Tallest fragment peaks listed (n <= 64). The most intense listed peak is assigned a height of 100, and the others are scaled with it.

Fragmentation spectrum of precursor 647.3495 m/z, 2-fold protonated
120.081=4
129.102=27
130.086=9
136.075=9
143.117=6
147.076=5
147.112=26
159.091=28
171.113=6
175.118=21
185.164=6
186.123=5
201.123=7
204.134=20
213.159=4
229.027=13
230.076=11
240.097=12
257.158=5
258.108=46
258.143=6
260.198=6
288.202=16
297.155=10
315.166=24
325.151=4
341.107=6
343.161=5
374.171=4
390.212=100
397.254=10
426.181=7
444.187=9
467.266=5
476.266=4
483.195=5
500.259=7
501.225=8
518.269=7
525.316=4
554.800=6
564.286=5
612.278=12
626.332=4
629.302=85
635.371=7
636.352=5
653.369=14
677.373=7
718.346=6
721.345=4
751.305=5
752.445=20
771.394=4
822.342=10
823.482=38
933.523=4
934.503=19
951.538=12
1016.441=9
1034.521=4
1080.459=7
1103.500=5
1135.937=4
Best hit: GN(deam)GLQAVQQHIK 98%
Molecular formula: C55H92N18O18
Intensity explained: 30%
Source protein: Spectrin beta chain, non-erythrocytic 4 (SPTBN4, Q9H254)
Fragment annotation:
147.112	y1
260.198	y2
397.254	y3
525.316	y4
653.369	y5
752.445	y6
823.482	y7
951.538	y8
476.266	y8^2
230.076	b3
343.161	b4
1034.521	b10
129.102	y1-18
130.086	y1-17
636.352	y5-17
934.503	y8-17
325.151	b4-18
315.166	a4

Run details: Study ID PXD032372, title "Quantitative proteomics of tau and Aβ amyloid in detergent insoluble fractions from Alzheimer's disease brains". Organism of origin: Homo sapiens. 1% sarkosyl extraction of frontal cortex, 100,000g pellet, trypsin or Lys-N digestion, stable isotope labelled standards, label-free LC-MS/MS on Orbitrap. Sample details: material: frontal cortex; clinical group: Alzheimer's disease. The digesting enzyme was trypsin. Fragmentation by HCD; spectra measured on Orbitrap Eclipse.